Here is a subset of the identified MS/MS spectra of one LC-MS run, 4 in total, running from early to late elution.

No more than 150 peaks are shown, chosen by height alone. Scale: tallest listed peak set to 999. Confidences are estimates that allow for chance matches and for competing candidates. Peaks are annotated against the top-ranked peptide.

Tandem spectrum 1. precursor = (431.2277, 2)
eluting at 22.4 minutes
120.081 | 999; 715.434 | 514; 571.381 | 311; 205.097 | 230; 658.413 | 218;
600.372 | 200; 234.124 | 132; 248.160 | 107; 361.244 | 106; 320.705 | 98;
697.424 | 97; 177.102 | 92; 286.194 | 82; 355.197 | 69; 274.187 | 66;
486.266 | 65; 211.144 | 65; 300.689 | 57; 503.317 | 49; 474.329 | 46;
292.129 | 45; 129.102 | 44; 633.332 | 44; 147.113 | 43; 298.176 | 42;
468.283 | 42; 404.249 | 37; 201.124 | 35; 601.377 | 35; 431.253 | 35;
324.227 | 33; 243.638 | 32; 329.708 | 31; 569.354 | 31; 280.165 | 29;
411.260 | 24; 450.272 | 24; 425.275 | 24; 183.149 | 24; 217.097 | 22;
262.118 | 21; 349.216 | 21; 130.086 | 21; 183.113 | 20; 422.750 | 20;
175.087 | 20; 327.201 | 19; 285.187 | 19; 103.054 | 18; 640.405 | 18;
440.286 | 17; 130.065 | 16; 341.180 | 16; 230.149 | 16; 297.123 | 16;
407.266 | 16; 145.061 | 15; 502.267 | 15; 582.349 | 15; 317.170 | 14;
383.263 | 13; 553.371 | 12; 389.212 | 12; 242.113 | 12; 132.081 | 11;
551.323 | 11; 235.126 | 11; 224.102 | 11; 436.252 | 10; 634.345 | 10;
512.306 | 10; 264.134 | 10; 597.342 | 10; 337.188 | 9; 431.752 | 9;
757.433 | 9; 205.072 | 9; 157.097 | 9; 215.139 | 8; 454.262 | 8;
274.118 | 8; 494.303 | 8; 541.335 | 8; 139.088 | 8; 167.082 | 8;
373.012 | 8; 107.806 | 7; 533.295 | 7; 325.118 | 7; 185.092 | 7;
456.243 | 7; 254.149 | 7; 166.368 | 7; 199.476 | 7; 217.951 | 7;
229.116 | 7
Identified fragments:
ion	m/z
y2+ +VR	274.19
y3+ +D	389.21
y4+ +P	486.27
y4++	243.64
y5+ +F	633.33
y5++	317.17
b2+ +EV	229.12
a2+	201.12
imm. F	120.08
Ranking:
1. EVFPDVR: 0.90
PTMs: none | Molecular formula: C39H60N10O12
Apparently also in the isolation window: FGSPLITK (2+, m/z 431.76): y1+ 147.11, b2+ 205.10, y2+ 248.16, b3+ 292.13, y3+ 361.24, y4+ 474.33, b5+ 502.27, y5+ 571.38, y6+ 658.41, y7+ 715.43

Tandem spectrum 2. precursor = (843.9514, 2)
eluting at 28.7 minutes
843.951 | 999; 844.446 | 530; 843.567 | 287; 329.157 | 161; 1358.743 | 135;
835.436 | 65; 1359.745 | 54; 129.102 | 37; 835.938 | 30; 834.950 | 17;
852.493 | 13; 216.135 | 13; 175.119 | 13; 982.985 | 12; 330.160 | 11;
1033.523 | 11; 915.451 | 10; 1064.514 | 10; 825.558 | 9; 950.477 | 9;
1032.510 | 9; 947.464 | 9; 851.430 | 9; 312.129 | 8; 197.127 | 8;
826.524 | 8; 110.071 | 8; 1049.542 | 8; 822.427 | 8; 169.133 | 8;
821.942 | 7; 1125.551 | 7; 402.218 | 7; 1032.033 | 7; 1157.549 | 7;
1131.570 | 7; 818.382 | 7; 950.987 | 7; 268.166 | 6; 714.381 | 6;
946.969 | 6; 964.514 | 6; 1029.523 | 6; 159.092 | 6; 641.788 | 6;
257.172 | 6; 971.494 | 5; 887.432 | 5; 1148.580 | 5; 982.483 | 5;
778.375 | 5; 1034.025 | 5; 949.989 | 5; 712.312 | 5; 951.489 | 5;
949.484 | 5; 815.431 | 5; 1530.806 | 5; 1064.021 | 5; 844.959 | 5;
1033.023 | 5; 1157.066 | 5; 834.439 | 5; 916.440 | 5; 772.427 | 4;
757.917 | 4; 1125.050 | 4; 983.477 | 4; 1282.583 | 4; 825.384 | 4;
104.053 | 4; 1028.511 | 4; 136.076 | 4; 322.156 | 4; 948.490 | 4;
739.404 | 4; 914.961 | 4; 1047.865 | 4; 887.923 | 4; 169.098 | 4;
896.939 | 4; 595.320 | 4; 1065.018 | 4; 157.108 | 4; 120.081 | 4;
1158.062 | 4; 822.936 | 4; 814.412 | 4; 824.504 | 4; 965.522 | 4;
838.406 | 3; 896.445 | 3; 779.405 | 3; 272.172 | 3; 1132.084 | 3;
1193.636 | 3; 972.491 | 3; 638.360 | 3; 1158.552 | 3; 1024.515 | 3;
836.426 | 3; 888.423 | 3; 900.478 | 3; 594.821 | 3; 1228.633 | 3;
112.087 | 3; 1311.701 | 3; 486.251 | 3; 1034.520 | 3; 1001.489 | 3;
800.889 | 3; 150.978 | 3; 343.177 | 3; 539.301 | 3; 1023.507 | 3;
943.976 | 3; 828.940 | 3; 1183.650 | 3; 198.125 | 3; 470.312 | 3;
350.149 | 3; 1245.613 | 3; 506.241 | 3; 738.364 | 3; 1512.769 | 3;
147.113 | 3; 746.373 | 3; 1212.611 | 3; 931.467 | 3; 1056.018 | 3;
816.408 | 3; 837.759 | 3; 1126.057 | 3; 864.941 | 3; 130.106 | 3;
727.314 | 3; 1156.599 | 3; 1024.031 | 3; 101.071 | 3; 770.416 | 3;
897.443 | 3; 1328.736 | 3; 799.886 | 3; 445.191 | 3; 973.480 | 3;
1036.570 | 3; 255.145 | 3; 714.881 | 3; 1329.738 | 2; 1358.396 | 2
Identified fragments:
ion	m/z
y1+ +R	175.12
y6+	738.36
y8+ +LP	948.49
y9+ +T	1049.54
y12+ +PIV	1358.74
y14+ +GD	1530.81
b3+ +RGD	329.16
b5+ +PI	539.30
b6+ +V	638.36
b7+ +T	739.40
b8+ +L	852.49
b10+ +PS	1036.57
b11+ +F	1183.65
b12+ +Q	1311.70
b14+ +NS	1512.77
y1-H2O+	157.11
y4-H2O+	486.25
y7-NH3+	818.38
y8-NH3+	931.47
y9-NH3+	1032.51
y10-NH3+	1131.57
b3-NH3+	312.13
a8+	824.50
precursor-H2O++	834.95
precursor-NH3++	835.44
precursor++	843.95
imm. Q	101.07
imm. R-NH3	112.09
imm. F	120.08
b3+ M+1	330.16
precursor-NH3++ M+1	835.94
precursor++ M+1	844.45
y12+ M+1	1359.75
Ranking:
1. RGDPIVTLPSFQNSR: 0.99
PTMs: none | Molecular formula: C73H119N23O23

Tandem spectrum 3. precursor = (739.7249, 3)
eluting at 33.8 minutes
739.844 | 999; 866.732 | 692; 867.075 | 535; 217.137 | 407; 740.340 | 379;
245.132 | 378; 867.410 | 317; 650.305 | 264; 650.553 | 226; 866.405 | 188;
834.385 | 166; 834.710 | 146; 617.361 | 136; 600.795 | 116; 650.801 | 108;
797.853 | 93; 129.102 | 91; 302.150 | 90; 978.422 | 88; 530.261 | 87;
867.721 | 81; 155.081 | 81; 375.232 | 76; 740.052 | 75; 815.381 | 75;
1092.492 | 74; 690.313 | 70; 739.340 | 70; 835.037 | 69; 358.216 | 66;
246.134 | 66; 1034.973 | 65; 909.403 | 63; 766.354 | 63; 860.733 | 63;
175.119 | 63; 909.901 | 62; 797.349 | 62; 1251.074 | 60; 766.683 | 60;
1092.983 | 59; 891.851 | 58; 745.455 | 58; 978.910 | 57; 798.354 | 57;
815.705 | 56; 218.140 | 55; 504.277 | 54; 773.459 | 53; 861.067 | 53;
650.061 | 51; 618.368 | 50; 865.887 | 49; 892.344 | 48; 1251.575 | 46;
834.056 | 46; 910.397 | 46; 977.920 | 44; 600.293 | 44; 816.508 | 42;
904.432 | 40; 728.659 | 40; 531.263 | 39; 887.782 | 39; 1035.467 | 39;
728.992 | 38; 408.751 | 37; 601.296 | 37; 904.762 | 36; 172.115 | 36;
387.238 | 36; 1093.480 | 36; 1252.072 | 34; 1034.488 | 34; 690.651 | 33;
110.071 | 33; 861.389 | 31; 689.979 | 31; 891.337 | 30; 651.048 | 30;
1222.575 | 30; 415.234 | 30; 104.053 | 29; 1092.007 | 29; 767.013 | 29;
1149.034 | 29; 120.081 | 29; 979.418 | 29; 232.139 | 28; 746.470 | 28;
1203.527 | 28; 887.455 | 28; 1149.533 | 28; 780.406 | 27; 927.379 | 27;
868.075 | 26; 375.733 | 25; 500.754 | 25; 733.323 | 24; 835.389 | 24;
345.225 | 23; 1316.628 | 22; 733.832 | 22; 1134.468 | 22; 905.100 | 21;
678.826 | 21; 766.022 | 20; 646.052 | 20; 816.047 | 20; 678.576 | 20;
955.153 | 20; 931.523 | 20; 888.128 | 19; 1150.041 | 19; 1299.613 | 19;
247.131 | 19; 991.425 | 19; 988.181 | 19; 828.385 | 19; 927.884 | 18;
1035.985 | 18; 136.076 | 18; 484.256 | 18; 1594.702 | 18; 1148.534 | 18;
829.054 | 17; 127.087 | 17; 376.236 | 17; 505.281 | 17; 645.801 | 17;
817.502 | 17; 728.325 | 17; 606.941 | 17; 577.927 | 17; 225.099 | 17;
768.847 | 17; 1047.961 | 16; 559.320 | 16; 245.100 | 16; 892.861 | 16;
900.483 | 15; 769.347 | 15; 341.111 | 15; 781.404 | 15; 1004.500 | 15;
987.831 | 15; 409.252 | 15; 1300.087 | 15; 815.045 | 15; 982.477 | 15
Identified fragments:
ion	m/z
y1+ +R	175.12
y2+ +G	232.14
y5+ +IVD	559.32
y7+ +TL	773.46
b11+	1203.53
b12+ +L	1316.63
b12-NH3+	1299.61
b12-NH3++	650.31
imm. M	104.05
b12-NH3++ M+1	650.80
Ranking:
1. VISGRDMADEELKTLIVDGR: 0.90
PTMs: none | Molecular formula: C93H161N27O33S
Apparently also in the isolation window: MLLPGFIDIHSHGAGGCDTCDAKLESLR (4+, m/z 739.86): b2+ 245.13, b3+ 358.22, y3+ 375.23, y4+ 504.28, y5+ 617.36, y6+ 745.46, y8+ 931.52

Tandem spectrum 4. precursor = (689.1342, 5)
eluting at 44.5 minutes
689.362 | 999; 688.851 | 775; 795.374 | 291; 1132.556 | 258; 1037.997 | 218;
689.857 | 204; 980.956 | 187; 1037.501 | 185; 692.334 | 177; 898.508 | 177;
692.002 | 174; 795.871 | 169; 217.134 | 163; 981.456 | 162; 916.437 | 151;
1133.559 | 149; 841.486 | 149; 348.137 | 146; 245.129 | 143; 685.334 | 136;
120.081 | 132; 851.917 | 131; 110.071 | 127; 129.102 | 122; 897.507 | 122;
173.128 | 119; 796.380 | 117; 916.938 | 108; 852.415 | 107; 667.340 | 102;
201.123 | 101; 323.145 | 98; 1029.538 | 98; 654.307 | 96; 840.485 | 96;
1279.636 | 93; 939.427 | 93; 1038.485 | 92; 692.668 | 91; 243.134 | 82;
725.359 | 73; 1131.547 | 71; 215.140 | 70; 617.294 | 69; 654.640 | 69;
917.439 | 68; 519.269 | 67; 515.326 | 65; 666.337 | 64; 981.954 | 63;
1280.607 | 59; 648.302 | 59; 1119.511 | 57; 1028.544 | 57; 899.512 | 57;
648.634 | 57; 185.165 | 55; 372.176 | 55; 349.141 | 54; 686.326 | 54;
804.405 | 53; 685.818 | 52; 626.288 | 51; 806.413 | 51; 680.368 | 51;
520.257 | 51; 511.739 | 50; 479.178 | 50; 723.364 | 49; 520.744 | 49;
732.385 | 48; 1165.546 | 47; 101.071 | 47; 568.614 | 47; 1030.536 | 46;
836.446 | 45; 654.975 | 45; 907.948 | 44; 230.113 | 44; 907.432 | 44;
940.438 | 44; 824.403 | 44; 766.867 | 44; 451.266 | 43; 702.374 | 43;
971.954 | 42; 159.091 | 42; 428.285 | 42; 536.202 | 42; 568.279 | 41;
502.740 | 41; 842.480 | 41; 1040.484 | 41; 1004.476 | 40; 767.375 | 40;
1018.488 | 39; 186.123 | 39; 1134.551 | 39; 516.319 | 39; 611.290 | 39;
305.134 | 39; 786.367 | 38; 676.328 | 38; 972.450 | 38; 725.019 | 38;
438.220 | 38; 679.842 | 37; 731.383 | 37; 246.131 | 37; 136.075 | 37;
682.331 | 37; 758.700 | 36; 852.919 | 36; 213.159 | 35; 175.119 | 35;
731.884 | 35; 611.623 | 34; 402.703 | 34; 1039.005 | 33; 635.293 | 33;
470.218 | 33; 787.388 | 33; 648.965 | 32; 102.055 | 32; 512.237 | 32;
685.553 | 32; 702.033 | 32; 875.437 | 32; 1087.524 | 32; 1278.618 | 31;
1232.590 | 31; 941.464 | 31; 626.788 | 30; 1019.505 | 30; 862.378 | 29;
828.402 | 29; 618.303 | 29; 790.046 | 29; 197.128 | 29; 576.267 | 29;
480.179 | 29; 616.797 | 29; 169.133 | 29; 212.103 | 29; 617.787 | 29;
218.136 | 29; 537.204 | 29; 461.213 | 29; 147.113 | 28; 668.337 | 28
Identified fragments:
ion	m/z
y1+ +R	175.12
y3+ +LY	451.27
y5+ +TD	667.34
y6+ +H	804.41
y6++	402.70
y7+ +A	875.44
y7++	438.22
y8+ +E	1004.48
y8++	502.74
y9+ +D	1119.51
y10+ +L	1232.59
y10++	616.80
y11++ +H	685.33
y12++ +Y	766.87
y13++ +G	795.37
y14++ +I	851.92
y14+++	568.28
y15++ +E	916.44
y15+++	611.29
y16++ +E	980.96
y16+++	654.31
y17++ +L	1037.50
y17+++	692.00
y18+++ +V	725.02
y19+++ +T	758.70
b3+ +GQH	323.15
b5+ +PV	519.27
b6+ +F	666.34
b7+ +G	723.36
b8+ +T	824.40
b9+ +D	939.43
b9++	470.22
b10+ +T	1040.48
b10++	520.74
b12++ +QT	635.29
y6-NH3+	787.39
y13-H2O++	786.37
y15-H2O++	907.43
y16-H2O++	971.95
b3-H2O+	305.13
b9-H2O++	461.21
b10-H2O++	511.74
b11-NH3++	576.27
b12-H2O++	626.29
b13-NH3++	676.33
internal PV-CO	169.13
internal TV-CO	173.13
internal VL-CO	185.17
internal PV	197.13
internal TV	201.12
internal TQ-H2O	212.10
internal VL	213.16
internal LE-CO	215.14
internal TQ	230.11
internal LE	243.13
internal LEE	372.18
internal PVFGTD	617.29
imm. Q	101.07
imm. E	102.06
imm. H	110.07
imm. F	120.08
imm. Y	136.08
b10-H2O++ M+1	512.24
y14+++ M+1	568.61
y15+++ M+1	611.62
internal PVFGTD M+1	618.30
b12-H2O++ M+1	626.79
y16+++ M+1	654.64
y16+++ M+2	654.98
y17+++ M+1	692.33
y17+++ M+2	692.67
y18+++ M+1	725.36
y12++ M+1	767.38
y13++ M+1	795.87
y13++ M+2	796.38
y14++ M+1	852.42
y14++ M+2	852.92
y15++ M+1	916.94
y15++ M+2	917.44
b9+ M+1	940.44
y16-H2O++ M+1	972.45
y16++ M+1	981.46
y16++ M+2	981.95
y17++ M+1	1038.00
Ranking:
1. GQHPVFGTDTQTVLEEIGYHLDEAHTDLYR: 0.99
PTMs: none | Molecular formula: C152H225N41O51

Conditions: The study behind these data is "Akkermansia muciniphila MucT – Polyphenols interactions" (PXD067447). Biological source: Akkermansia muciniphila ATCC BAA-835. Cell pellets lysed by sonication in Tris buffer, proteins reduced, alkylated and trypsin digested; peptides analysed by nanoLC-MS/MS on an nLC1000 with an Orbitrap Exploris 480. Sample details: strain: MucT (ATCC BAA-835); material: cells; medium: basal medium; treatment: vehicle control; time: 12 h. Digestion protease: trypsin. Note that the data were acquired on Orbitrap Exploris 480 with HCD fragmentation.